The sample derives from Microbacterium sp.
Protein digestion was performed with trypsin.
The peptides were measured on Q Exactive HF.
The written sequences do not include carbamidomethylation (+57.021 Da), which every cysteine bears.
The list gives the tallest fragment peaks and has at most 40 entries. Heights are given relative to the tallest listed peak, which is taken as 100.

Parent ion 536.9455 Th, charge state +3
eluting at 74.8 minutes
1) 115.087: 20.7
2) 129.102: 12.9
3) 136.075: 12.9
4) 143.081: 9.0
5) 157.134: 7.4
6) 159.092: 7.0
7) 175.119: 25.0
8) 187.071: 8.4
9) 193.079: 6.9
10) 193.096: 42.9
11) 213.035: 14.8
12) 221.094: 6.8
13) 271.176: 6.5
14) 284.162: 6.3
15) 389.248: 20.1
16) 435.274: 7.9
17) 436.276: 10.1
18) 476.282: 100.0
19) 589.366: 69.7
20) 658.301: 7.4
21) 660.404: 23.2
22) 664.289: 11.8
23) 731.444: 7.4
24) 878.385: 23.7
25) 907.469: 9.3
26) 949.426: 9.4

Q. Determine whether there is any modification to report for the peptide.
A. Negative.

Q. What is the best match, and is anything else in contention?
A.
* GYDKAEVDAALSTLR (prob. 99%)

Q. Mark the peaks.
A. 476.282 = y4, 589.366 = y5, 193.096 = a2, 175.119 = y1, 878.385 = b8, 660.404 = y6, 115.087 = int(AA-CO), 389.248 = y3, 136.075 = imm(Y), 664.289 = b6, 949.426 = b9, 143.081 = int(AA), 187.071 = int(DA), 731.444 = y7, 221.094 = b2, 271.176 = y2-NH3